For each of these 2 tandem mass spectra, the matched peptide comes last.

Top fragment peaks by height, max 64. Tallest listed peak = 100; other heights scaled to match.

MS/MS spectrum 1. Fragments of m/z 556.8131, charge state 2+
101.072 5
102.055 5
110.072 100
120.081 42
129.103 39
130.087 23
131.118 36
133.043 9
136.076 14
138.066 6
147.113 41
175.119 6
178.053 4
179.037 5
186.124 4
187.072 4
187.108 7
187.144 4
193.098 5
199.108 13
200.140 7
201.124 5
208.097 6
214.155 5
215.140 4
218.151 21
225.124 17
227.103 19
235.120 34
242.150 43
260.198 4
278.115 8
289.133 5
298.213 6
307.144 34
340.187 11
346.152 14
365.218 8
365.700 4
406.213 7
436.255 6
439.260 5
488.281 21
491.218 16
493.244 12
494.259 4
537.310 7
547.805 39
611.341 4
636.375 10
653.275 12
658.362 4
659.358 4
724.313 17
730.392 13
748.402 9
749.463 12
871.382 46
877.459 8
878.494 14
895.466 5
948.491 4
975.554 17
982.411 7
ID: HPEIVTAFAK
Posterior probability: 99%
Fragment assignments:
101.072 5 ?
102.055 5 Imm-E
110.072 100 Imm-H
120.081 42 Imm-F
129.103 39 y1-H2O
130.087 23 y1-NH3
131.118 36 ?
133.043 9 ?
136.076 14 ?
138.066 6 ?
147.113 41 y1
175.119 6 ?
178.053 4 ?
179.037 5 ?
186.124 4 ?
187.072 4 ?
187.108 7 ?
187.144 4 ?
193.098 5 ?
199.108 13 int. PE-CO
200.140 7 y2-H2O
201.124 5 y2-NH3
208.097 6 ?
214.155 5 ?
215.140 4 ?
218.151 21 y2
225.124 17 ?
227.103 19 int. PE
235.120 34 b2
242.150 43 ?
260.198 4 ?
278.115 8 ?
289.133 5 ?
298.213 6 ?
307.144 34 ?
340.187 11 int. PEI
346.152 14 b3-H2O
365.218 8 y3
365.700 4 b7-H2O++
406.213 7 ?
436.255 6 y4
439.260 5 int. PEIV
488.281 21 y9++
491.218 16 ?
493.244 12 ?
494.259 4 ?
537.310 7 y5
547.805 39 precursor-H2O++
611.341 4 int. PEIVTA
636.375 10 y6
653.275 12 ?
658.362 4 ?
659.358 4 b6-H2O
724.313 17 ?
730.392 13 b7-H2O
748.402 9 b7
749.463 12 y7
871.382 46 ?
877.459 8 b8-H2O
878.494 14 y8
895.466 5 b8
948.491 4 b9-H2O
975.554 17 y9
982.411 7 ?
Likely co-fragmented peptide: IQFAC(+57.02)SVC(+57.02)K [z=2] - b2 242.15, y2 307.14, y3 406.21, y4 493.24, y5 653.28, y6 724.31, y7 871.38

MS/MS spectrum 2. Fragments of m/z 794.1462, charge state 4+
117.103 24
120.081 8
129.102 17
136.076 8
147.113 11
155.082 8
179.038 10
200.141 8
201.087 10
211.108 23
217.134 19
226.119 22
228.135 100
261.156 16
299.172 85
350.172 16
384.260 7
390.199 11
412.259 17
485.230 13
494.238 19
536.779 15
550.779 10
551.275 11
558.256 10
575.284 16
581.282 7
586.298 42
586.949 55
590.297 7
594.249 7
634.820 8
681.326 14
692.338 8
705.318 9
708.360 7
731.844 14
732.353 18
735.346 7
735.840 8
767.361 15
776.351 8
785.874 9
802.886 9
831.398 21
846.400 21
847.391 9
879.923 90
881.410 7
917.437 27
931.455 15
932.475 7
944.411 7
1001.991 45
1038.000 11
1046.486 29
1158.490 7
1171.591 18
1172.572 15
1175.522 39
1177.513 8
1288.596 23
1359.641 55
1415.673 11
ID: VETHNHPTAIAPFPGAATGSGGEIRDEGATGR
Posterior probability: 90%
Fragment assignments:
117.103 24 ?
120.081 8 Imm-F
129.102 17 ?
136.076 8 ?
147.113 11 ?
155.082 8 ?
179.038 10 ?
200.141 8 ?
201.087 10 ?
211.108 23 b2-H2O
217.134 19 ?
226.119 22 int. PGA
228.135 100 ?
261.156 16 ?
299.172 85 ?
350.172 16 ?
384.260 7 ?
390.199 11 ?
412.259 17 ?
485.230 13 b9-H2O++
494.238 19 b9++
536.779 15 ?
550.779 10 b10++
551.275 11 ?
558.256 10 ?
575.284 16 ?
581.282 7 ?
586.298 42 b11++
586.949 55 y19+++
590.297 7 y6
594.249 7 ?
634.820 8 b12++
681.326 14 y14++
692.338 8 ?
705.318 9 y7
708.360 7 b13++
731.844 14 y15++
732.353 18 ?
735.346 7 ?
735.840 8 ?
767.361 15 y16++
776.351 8 ?
785.874 9 ?
802.886 9 y17++
831.398 21 y18++
846.400 21 ?
847.391 9 ?
879.923 90 y19++
881.410 7 ?
917.437 27 ?
931.455 15 ?
932.475 7 ?
944.411 7 ?
1001.991 45 y21++
1038.000 11 ?
1046.486 29 ?
1158.490 7 ?
1171.591 18 b11
1172.572 15 ?
1175.522 39 ?
1177.513 8 ?
1288.596 23 ?
1359.641 55 ?
1415.673 11 ?
Likely co-fragmented peptide: VQALEEANNDLENK [z=2] - y1 147.11, b2 228.14, y2 261.16, b3 299.17, y3 390.20, b4 412.26, y6 732.35, y7 846.40, y8 917.44, y10 1175.52, y12 1359.64

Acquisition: Digest: trypsin. Data were collected with HCD fragmentation on Q Exactive.